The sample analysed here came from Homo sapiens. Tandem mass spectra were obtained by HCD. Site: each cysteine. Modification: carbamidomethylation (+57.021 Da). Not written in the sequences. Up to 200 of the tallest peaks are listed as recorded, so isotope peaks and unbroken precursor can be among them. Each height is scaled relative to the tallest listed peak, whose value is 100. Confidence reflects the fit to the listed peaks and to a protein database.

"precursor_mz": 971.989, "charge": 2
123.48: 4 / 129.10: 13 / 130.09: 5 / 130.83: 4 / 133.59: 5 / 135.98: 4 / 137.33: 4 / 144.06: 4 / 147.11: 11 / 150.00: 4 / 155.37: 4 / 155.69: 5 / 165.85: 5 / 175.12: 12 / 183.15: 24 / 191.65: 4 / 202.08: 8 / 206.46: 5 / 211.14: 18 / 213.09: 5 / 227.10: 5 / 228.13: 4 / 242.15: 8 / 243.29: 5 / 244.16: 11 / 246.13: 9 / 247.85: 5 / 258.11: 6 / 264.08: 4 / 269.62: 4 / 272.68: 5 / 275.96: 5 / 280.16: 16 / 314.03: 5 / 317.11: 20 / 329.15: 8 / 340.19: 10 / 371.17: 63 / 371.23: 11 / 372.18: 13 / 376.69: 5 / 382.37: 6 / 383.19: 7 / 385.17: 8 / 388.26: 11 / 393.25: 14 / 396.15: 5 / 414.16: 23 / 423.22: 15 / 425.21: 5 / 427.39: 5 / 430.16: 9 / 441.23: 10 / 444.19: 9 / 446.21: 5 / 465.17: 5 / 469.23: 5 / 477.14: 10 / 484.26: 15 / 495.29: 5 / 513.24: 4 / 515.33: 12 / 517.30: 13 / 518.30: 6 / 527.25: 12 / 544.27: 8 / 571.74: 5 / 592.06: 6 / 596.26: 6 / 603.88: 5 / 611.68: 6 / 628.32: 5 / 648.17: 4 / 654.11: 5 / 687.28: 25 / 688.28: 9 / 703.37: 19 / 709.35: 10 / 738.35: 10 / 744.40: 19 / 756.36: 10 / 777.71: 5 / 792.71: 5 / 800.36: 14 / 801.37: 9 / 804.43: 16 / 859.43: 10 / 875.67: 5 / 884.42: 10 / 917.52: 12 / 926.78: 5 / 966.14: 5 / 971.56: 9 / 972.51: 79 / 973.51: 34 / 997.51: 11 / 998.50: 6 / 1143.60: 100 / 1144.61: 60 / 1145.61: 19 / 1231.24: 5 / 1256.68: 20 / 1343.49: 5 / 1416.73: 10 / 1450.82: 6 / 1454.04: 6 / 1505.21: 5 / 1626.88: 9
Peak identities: y1 +K = 147.11, y3 +QL = 388.26, y4 +E = 517.30, y5 +W = 703.37, y6 +T = 804.43, y7 +L = 917.52, y9 +PE = 1143.60, y10 +I = 1256.68, y11 +C = 1416.73, b3 +SGG = 202.08, b4 +D = 317.11, b5 +P = 414.16, b6 +L = 527.25, b7 +C = 687.28, b8 +I = 800.36, y1-18 = 129.10, y1-17 = 130.09, y3-17 = 371.23, b5-18 = 396.15, int IPE = 340.19, int PLC = 371.17, int GDPL = 383.19, int PELT = 441.23, int WEQ = 444.19, int PLCI = 484.26, int PELTWE = 756.36, int PLC isotope = 372.18, y4 isotope = 518.30, b7 isotope = 688.28, b8 isotope = 801.37, y9 isotope = 1144.61, y9 2nd isotope = 1145.61
Possible identities:
#1 SGGDPLCIPELTWEQLK (90%)
Chemical formula: C86H135N21O28S
Monoisotopic mass: 1941.9506 Da
Matched intensity: 48%
Source protein: Presequence protease, mitochondrial (PITRM1, Q5JRX3)
Organism: Homo sapiens
Observed mass: 1941.963 Da